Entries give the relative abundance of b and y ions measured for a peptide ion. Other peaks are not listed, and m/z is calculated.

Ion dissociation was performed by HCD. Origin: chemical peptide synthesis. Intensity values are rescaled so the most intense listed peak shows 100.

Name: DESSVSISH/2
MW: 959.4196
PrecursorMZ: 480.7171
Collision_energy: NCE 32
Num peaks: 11
156.08 60 y1
243.11 100 y2
245.08 83 b2
271.65 1 y5++
332.11 9 b3
356.19 17 y3
419.14 1 b4
443.22 64 y4
542.29 27 y5
629.33 27 y6
716.36 55 y7

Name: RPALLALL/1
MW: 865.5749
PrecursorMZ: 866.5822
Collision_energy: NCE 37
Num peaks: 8
132.10 16 y1
245.19 17 y2
254.16 59 b2
325.20 21 b3
438.28 26 b4
551.37 29 b5
622.40 41 b6
735.49 100 b7

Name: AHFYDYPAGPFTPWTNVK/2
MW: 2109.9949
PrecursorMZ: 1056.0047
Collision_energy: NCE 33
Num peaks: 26
147.11 5 y1
209.10 100 b2
246.18 6 y2
356.17 79 b3
360.22 8 y3
461.27 16 y4
519.24 9 b4
634.26 44 b5
647.35 3 y5
657.85 3 y12++
744.40 69 y6
797.33 40 b6
845.45 13 y7
894.38 3 b7
965.42 6 b8
1022.44 9 b9
1089.57 16 y9
1146.59 21 y10
1217.63 6 y11
1266.56 2 b11
1314.68 53 y12
1367.61 4 b12
1477.75 9 y13
1592.77 3 y14
1755.84 1 y15
1902.91 1 y16

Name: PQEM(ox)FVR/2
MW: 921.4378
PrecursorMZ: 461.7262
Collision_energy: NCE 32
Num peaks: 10
175.12 84 y1
226.12 98 b2
274.19 16 y2
355.16 20 b3
413.20 5 y6++
421.26 13 y3
568.29 25 y4
697.33 100 y5
748.33 5 b6
825.39 89 y6

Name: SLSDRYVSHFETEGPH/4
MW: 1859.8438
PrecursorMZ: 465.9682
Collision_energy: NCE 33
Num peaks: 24
156.08 100 y1
201.12 29 b2
253.13 34 y2
288.16 1 b3
310.15 39 y3
408.68 2 y7++
439.19 11 y4
477.21 14 y8++
486.90 8 y12+++
520.73 5 y9++
525.24 2 y13+++
540.24 32 y5
554.25 75 y14+++
559.28 1 b5
570.26 2 y10++
591.94 10 y15+++
651.79 2 y11++
661.31 2 b11++
669.28 33 y6
816.35 35 y7
821.42 7 b7
908.45 1 b8
953.41 2 y8
1040.44 2 y9

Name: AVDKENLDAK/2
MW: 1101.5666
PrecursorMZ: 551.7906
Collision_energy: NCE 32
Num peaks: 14
147.11 60 y1
171.11 40 b2
218.15 65 y2
333.18 24 y3
409.22 10 y7++
466.74 55 y8++
516.27 19 y9++
543.28 32 b5
560.30 9 y5
689.35 36 y6
817.44 31 y7
885.43 36 b8
932.47 100 y8
956.47 7 b9

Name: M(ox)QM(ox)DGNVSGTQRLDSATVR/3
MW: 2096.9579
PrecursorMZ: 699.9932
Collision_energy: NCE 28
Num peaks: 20
276.10 34 b2
423.14 13 b3
459.26 2 y8++
523.29 5 y9++
533.30 13 y5
538.16 7 b4
573.81 4 y10++
602.33 21 y11++
645.84 77 y12++
648.33 5 y6
695.38 30 y13++
709.23 2 b6
752.40 15 y14++
761.42 2 y7
780.91 45 y15++
783.34 3 b14++
808.30 4 b7
838.42 85 y16++
911.94 100 y17++
975.97 11 y18++

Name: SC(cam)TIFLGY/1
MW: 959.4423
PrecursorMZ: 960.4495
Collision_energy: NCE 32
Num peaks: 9
182.08 10 y1
239.10 17 y2
248.07 51 b2
349.12 100 b3
352.19 11 y3
462.20 41 b4
499.26 7 y4
609.27 20 b5
722.35 3 b6

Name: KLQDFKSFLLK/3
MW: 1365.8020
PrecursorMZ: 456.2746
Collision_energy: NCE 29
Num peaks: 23
147.11 43 y1
242.19 9 b2
260.20 21 y2
304.19 1 y5++
368.24 10 y6++
370.24 6 b3
373.28 9 y3
424.24 3 b7++
441.78 100 y7++
485.27 48 b4
497.77 4 b8++
499.29 3 y8++
520.35 9 y4
554.31 12 b9++
563.32 9 y9++
607.38 48 y5
610.86 3 b10++
619.86 25 y10++
632.34 8 b5
735.48 8 y6
760.44 3 b6
882.54 1 y7
997.57 5 y8